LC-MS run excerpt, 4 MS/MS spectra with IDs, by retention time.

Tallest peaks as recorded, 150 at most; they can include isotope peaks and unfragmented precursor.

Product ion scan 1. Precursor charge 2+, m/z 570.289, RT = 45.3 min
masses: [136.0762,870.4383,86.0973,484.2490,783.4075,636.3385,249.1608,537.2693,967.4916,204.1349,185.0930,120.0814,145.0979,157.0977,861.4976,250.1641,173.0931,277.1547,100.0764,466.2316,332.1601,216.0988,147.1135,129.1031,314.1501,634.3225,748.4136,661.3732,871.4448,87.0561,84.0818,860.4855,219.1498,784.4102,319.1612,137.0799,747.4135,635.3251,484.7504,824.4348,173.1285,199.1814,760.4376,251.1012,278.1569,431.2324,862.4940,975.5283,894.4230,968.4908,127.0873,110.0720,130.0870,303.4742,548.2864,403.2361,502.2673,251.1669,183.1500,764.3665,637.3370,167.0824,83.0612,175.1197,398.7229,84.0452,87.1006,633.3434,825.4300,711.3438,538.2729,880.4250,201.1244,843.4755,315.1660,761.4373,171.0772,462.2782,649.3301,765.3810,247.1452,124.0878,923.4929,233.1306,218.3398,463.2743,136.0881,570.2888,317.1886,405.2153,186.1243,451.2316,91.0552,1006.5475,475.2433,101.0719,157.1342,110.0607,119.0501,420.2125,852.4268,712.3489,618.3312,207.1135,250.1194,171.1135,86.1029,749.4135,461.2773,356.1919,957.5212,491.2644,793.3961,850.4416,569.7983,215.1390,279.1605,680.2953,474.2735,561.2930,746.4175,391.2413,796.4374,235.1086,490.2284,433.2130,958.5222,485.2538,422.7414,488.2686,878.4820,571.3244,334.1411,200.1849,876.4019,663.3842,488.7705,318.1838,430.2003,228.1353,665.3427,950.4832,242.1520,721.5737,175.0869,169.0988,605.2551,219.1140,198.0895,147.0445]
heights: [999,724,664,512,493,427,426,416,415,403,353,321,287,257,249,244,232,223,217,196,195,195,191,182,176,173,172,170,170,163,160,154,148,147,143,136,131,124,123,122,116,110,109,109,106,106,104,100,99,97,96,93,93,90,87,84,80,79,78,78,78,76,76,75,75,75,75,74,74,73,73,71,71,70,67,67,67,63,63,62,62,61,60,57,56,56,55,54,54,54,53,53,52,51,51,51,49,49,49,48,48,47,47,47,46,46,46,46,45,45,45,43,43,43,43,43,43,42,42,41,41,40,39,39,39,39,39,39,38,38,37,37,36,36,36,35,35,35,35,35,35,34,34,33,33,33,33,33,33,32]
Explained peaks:
y1	147.11
y2	204.13
y3	319.16
y4	466.23
y5	537.27
y6	636.34
y7	783.41
y8	870.44
y9	967.49
y9^2	484.25
b2	173.09
y1-H2O	129.10
y1-NH3	130.09
y2-H2O	186.12
y6-H2O	618.33
y8-H2O	852.43
y9-H2O^2	475.24
a2	145.10
a3	242.15
precursor-H2O^2	561.29
precursor^2	570.29
internal PSF-H2O	314.15
internal FVA	318.18
internal PSF	332.16
internal AFD	334.14
internal SFVA	405.22
internal PSFV	431.23
internal TPSF	433.21
internal PSFVA	502.27
imm. K-NH3	84.08
imm. F	120.08
y9^2 isotope	484.75
y9^2 2nd isotope	485.25
y5 isotope	538.27
y6 isotope	637.34
y7 isotope	784.41
y8 isotope	871.44
y9 isotope	968.49
Likeliest peptide: ATPSFVAFDGK
Probability correct: 0.99
Taxon: Drosophila melanogaster
Observed mass: 1138.563 Da

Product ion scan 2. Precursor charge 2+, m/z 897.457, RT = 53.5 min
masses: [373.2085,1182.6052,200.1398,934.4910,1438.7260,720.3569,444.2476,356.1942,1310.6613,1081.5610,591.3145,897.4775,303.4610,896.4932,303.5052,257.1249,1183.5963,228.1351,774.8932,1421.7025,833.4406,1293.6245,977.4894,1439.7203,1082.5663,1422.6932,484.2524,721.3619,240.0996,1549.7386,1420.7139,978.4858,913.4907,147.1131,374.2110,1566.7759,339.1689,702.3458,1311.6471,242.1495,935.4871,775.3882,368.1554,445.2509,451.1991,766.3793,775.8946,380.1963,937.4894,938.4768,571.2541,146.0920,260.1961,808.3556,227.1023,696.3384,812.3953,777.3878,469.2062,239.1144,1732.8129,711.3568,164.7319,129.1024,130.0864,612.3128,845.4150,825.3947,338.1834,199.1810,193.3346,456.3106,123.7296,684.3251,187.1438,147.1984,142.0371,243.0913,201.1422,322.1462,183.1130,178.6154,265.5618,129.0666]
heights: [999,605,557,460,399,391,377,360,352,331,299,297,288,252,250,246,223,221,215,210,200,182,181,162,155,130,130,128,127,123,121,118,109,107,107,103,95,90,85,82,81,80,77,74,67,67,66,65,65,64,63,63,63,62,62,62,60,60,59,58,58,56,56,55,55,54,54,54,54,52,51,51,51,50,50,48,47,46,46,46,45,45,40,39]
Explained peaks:
y1	147.11
y3	373.21
y4	444.25
y5	591.31
y6	720.36
y7	833.44
y8	934.49
y9	1081.56
y10	1182.61
y11	1310.66
y12	1438.73
y13	1566.78
b2	228.14
b3	356.19
b4	484.25
b5	612.31
b12	1421.70
y1-H2O	129.10
y1-NH3	130.09
y6-H2O	702.35
y12-H2O	1420.71
y12-NH3^2	711.36
y13-H2O^2	774.89
b3-H2O	338.18
b3-NH3	339.17
b6-NH3	696.34
a2	200.14
internal PE	227.10
internal LQ	242.15
internal QQ	257.12
a2 isotope	201.14
y3 isotope	374.21
y4 isotope	445.25
y6 isotope	721.36
y13-H2O^2 isotope	775.39
y13-H2O^2 2nd isotope	775.89
y8 isotope	935.49
y9 isotope	1082.57
y12 isotope	1439.72
Likeliest peptide: NLQQQTFTIEFAPEK
Probability correct: 0.99
Taxon: Drosophila melanogaster
Observed mass: 1792.899 Da

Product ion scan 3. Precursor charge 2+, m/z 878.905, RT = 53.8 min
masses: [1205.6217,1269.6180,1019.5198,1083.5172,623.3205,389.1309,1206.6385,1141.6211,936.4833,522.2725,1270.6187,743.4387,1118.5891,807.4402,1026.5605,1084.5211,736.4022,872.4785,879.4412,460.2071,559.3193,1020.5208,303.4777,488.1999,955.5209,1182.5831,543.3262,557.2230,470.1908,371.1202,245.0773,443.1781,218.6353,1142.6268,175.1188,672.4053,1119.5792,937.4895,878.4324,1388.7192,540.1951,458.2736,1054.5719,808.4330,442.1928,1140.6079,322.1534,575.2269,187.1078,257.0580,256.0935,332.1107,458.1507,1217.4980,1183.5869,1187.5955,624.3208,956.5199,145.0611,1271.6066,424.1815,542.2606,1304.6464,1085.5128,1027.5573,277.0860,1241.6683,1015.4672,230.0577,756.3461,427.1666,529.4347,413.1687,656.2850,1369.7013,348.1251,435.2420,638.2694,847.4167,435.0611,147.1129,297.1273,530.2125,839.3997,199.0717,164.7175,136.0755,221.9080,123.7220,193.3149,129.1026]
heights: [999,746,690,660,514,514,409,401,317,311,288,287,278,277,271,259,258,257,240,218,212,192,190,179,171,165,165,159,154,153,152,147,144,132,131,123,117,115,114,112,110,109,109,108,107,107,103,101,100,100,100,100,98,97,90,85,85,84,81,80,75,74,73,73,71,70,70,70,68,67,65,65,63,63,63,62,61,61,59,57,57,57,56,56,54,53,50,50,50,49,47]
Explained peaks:
y1	175.12
y2	322.15
y3	435.24
y4	522.27
y5	623.32
y6	736.40
y7	807.44
y8	936.48
y9	1083.52
y9^2	542.26
y10	1182.58
y11	1269.62
b2	145.06
b4	389.13
b5	488.20
b6	575.23
y4-CH4SO	458.27
y5-CH4SO	559.32
y6-CH4SO	672.41
y8-CH4SO	872.48
y9-CH4SO	1019.52
y10-CH4SO	1118.59
y11-CH4SO	1205.62
b3-H2O	256.09
b4-H2O	371.12
b5-H2O	470.19
b6-H2O	557.22
b7-H2O	656.29
a5	460.21
internal SED	332.11
internal M(+15.99)EA	348.13
y5 isotope	624.32
y8 isotope	937.49
y9-CH4SO isotope	1020.52
y9 isotope	1084.52
y10 isotope	1183.59
y11 isotope	1270.62
Likeliest peptide: GSEDVSVM(+15.99)EAITSLM(+15.99)R
Probability correct: 0.99
Taxon: Drosophila melanogaster
Observed mass: 1755.795 Da
Probably mixed in: QM(+15.99)LGATNPADSLPGTIR (2+), giving y5 543.33, y7 743.44, y10 1026.56, y11 1140.61, y14 1369.70

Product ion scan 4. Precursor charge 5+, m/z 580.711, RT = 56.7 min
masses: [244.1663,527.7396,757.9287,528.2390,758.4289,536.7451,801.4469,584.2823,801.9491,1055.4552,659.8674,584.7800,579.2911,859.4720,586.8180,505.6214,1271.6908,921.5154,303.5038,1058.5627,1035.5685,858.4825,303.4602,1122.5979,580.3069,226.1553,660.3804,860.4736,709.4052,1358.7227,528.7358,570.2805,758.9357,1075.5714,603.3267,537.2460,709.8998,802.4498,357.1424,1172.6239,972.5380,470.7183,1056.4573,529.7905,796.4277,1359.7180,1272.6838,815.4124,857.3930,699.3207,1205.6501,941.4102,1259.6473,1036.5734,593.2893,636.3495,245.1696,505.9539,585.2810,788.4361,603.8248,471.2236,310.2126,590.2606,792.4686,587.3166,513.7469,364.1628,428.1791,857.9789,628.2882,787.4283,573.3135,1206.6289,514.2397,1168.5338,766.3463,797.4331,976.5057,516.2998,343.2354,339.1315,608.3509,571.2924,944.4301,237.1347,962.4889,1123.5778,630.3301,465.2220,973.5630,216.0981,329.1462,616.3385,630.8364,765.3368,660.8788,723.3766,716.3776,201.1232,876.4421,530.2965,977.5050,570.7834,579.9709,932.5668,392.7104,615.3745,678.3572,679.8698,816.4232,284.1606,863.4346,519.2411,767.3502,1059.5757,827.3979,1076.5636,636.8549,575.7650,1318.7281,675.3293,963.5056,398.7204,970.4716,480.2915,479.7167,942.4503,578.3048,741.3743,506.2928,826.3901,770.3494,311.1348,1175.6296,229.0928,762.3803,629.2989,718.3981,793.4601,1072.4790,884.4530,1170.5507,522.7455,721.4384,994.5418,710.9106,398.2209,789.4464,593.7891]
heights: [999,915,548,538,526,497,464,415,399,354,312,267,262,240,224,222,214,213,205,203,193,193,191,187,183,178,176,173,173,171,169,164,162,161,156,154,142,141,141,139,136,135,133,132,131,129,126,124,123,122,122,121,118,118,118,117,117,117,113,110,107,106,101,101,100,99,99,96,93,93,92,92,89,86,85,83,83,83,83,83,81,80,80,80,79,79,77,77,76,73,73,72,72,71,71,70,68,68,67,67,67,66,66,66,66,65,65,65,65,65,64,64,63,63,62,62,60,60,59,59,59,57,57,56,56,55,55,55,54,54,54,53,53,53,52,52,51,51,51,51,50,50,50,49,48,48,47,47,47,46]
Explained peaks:
y2	244.17
y3	343.24
y4	480.29
y5	608.35
y6	721.44
y7	792.47
y8	921.52
y9	1058.56
y9^2	529.79
y10	1205.65
y10^2	603.33
y11	1318.73
y11^2	659.87
y12^2	709.41
y13^2	757.93
y13^3	505.62
y14^2	801.45
y15^2	857.98
b2	216.10
b9^2	479.72
b10	1072.48
b10^2	536.75
b11^2	593.29
y2-H2O	226.16
b4-NH3	357.14
b5-NH3	428.18
b6-H2O	590.26
b7-H2O^2	364.16
b8-H2O	826.39
b9-NH3	941.41
b9-H2O^2	470.72
b10-NH3	1055.46
b10-H2O^2	527.74
b11-NH3	1168.53
b11-H2O^2	584.28
internal LS	201.12
internal NN	229.09
internal HV	237.13
internal SPV	284.16
internal PVL	310.21
internal LFH	398.22
internal HVNN	465.22
internal YHVN	514.24
y2 isotope	245.17
b9-H2O^2 isotope	471.22
y13^3 isotope	505.95
y13^3 2nd isotope	506.29
b10-H2O^2 isotope	528.24
b10-H2O^2 2nd isotope	528.74
y9^2 isotope	530.30
b10^2 isotope	537.25
b11-H2O^2 isotope	584.78
b11-H2O^2 2nd isotope	585.28
b11^2 isotope	593.79
y10^2 isotope	603.82
y13^2 isotope	758.43
y13^2 2nd isotope	758.94
y14^2 isotope	801.95
y14^2 2nd isotope	802.45
b10-NH3 isotope	1056.46
Likeliest peptide: QSSAAYHVNNLLSPVLFHEALQHVPK
Probability correct: 0.99
Observed mass: 2898.519 Da

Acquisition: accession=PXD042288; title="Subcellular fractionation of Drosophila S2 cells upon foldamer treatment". Sample species: Drosophila melanogaster. Cells were separated with a subcellular protein fractionation kit with an adapted MNase step, then digested by iST with SP3. Peptides were run on nanoLC C18 with a 50-min gradient and DDA on a Q Exactive HF or Orbitrap Exploris 480. Experimental condition: material: cultured cells; medium: Schneider's Drosophila medium; time: 48 h. The peptides result from digestion with trypsin. Fragmentation was carried out by HCD, with Q Exactive HF as the instrument.